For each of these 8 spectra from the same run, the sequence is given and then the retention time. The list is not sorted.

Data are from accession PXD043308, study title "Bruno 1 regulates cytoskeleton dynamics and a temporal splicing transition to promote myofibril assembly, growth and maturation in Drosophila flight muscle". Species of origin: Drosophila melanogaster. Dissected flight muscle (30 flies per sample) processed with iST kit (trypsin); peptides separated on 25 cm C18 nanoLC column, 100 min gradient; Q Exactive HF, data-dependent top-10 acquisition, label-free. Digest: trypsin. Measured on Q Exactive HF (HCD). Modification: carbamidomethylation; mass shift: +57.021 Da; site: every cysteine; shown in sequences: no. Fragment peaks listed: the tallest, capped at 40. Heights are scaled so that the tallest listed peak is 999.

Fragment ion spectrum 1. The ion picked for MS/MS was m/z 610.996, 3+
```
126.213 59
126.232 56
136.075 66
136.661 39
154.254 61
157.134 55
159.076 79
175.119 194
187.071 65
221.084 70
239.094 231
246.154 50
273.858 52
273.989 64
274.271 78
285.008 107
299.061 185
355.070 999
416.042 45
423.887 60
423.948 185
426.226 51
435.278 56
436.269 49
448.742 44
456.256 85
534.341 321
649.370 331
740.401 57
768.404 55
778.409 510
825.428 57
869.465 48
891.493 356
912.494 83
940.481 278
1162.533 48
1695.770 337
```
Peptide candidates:
1. DALRPSQTAIEDVFIR	high
Ion assignments:
* 159.076 = a2+
* 175.119 = y1+
* 187.071 = b2+
* 426.226 = b8-H2O++
* 435.278 = y3+
* 456.256 = b4+
* 534.341 = y4+
* 649.370 = y5+
* 740.401 = a7+
* 768.404 = b7+
* 778.409 = y6+
* 891.493 = y7+
* 912.494 = a9+
* 940.481 = b9+
RT (min): 63.5

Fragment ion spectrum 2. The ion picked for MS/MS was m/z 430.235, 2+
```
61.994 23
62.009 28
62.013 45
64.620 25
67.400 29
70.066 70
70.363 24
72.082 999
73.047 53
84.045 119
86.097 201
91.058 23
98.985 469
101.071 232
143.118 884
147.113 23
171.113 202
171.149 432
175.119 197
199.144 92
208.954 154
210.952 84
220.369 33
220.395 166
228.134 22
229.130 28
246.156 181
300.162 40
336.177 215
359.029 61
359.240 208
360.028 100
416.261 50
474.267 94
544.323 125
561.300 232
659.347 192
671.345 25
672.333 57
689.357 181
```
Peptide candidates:
1. AVQSDLAR	high
Ion assignments:
* 72.082 = imm(V)
* 84.045 = imm(Q-NH3)
* 86.097 = imm(L/I)
* 101.071 = imm(Q)
* 143.118 = a2+
* 171.113 = b2+
* 175.119 = y1+
* 228.134 = internal VQ
* 229.130 = y2-NH3+
* 246.156 = y2+
* 336.177 = y6-H2O++
* 359.240 = y3+
* 474.267 = y4+
* 561.300 = y5+
* 671.345 = y6-H2O+
* 672.333 = y6-NH3+
* 689.357 = y6+
RT (min): 28.2

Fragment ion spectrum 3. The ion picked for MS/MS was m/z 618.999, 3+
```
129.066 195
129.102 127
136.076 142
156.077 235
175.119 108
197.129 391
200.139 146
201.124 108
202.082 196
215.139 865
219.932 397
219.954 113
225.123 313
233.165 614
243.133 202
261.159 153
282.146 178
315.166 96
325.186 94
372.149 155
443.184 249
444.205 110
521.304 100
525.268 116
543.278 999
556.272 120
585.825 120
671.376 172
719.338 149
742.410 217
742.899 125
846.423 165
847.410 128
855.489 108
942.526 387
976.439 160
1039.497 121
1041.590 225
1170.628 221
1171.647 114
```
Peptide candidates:
1. EIGASNIEVSLAKPPSDK	high
Ion assignments:
* 129.066 = internal GA
* 129.102 = y1-H2O+
* 200.139 = internal AK
* 201.124 = internal SL
* 202.082 = internal SN
* 215.139 = a2+
* 225.123 = b2-H2O+
* 243.133 = b2+
* 282.146 = b3-H2O+
* 315.166 = internal SNI
* 521.304 = y10++
* 525.268 = y5-H2O+
* 543.278 = y5+
* 585.825 = y11++
* 671.376 = y6+
* 742.410 = y7+
* 742.899 = y14++
* 846.423 = b17-NH3++
* 855.489 = y8+
* 942.526 = y9+
* 1041.590 = y10+
* 1170.628 = y11+
RT (min): 52.0

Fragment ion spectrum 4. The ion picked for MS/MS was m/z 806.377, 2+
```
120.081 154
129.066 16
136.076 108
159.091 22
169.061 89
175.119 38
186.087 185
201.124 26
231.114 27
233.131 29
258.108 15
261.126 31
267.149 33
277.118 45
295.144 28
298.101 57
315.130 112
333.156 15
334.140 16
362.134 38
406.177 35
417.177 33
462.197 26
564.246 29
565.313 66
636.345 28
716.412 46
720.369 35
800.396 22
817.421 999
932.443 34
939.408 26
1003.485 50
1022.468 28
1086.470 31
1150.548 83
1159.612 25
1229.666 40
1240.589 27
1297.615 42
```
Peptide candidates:
1. GQEFFADPPRVDAY	high
Ion assignments:
* 120.081 = imm(F)
* 136.076 = imm(Y)
* 169.061 = b2-NH3+
* 186.087 = b2+
* 258.108 = internal QE
* 267.149 = internal FF-CO
* 277.118 = internal EF
* 295.144 = internal FF
* 298.101 = b3-NH3+
* 315.130 = b3+
* 334.140 = internal FAD
* 462.197 = b4+
* 565.313 = internal PPRVD
* 636.345 = internal PPRVDA
* 720.369 = y6+
* 800.396 = y7-NH3+
* 817.421 = y7+
* 932.443 = y8+
* 1003.485 = y9+
* 1150.548 = y10+
* 1297.615 = y11+
RT (min): 60.0

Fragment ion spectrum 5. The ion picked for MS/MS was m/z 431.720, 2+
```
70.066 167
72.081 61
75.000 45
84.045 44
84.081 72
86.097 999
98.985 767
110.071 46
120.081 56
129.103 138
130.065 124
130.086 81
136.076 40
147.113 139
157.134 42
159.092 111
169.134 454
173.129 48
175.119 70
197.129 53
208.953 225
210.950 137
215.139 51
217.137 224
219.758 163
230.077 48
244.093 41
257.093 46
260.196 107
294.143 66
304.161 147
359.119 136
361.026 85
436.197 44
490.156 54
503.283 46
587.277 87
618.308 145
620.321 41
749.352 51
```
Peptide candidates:
1. LMDNEIK	high
Ion assignments:
* 84.045 = imm(E-H2O)
* 84.081 = imm(K-NH3)
* 86.097 = imm(L/I)
* 129.103 = y1-H2O+
* 130.086 = y1-NH3+
* 147.113 = y1+
* 217.137 = a2+
* 260.196 = y2+
* 359.119 = internal DNE
* 503.283 = y4+
* 618.308 = y5+
* 749.352 = y6+
RT (min): 36.4

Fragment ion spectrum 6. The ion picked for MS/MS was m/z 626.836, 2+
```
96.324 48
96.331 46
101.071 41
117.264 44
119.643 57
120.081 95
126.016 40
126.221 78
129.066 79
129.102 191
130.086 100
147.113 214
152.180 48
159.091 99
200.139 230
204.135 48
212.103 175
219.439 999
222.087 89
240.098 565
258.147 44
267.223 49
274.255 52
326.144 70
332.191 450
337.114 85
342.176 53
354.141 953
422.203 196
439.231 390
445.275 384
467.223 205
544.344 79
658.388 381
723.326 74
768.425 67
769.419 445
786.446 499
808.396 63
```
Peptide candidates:
1. [Gln->pyro-Glu]-QQNIQNVLGQK	high
Ion assignments:
* 101.071 = imm(Q)
* 129.102 = y1-H2O+
* 130.086 = y1-NH3+
* 147.113 = y1+
* 212.103 = a2+
* 222.087 = b2-H2O+
* 240.098 = b2+
* 258.147 = y2-NH3+
* 326.144 = a3+
* 332.191 = y3+
* 337.114 = b3-NH3+
* 342.176 = internal QNV
* 354.141 = b3+
* 439.231 = a4+
* 445.275 = y4+
* 467.223 = b4+
* 544.344 = y5+
* 658.388 = y6+
* 769.419 = y7-NH3+
* 786.446 = y7+
* 808.396 = b7+
RT (min): 53.3

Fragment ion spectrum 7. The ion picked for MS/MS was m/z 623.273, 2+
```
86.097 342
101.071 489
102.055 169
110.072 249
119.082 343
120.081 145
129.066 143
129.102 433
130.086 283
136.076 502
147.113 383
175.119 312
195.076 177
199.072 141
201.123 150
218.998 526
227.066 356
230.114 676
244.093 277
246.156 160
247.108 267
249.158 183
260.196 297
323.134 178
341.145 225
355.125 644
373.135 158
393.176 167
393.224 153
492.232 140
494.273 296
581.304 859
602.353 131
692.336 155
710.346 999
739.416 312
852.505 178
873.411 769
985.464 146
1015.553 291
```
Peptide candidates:
1. EDQYESTFAR	high
Ion assignments:
* 101.071 = imm(Q)
* 102.055 = a1+
* 120.081 = imm(F)
* 136.076 = imm(Y)
* 175.119 = y1+
* 227.066 = b2-H2O+
* 244.093 = internal DQ
* 246.156 = y2+
* 355.125 = b3-H2O+
* 373.135 = b3+
* 393.224 = y3+
* 492.232 = y8-H2O++
* 494.273 = y4+
* 581.304 = y5+
* 692.336 = y6-H2O+
* 710.346 = y6+
* 873.411 = y7+
RT (min): 42.2

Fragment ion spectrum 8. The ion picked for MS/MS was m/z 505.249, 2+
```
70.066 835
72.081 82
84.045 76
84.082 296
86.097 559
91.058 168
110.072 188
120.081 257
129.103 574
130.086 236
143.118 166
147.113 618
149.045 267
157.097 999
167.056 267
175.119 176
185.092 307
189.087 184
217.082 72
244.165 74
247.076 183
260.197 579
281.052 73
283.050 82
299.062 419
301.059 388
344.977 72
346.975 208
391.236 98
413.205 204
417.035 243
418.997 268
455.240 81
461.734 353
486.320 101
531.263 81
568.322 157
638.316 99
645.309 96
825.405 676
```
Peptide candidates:
1. SPPCLGGHGK	high
Ion assignments:
* 70.066 = imm(P)
* 84.082 = imm(K-NH3)
* 86.097 = imm(L/I)
* 110.072 = imm(H)
* 129.103 = y1-H2O+
* 130.086 = y1-NH3+
* 147.113 = y1+
* 157.097 = a2+
* 185.092 = b2+
* 413.205 = y8++
* 455.240 = y5+
* 461.734 = y9++
* 568.322 = y6+
* 825.405 = y8+
RT (min): 20.2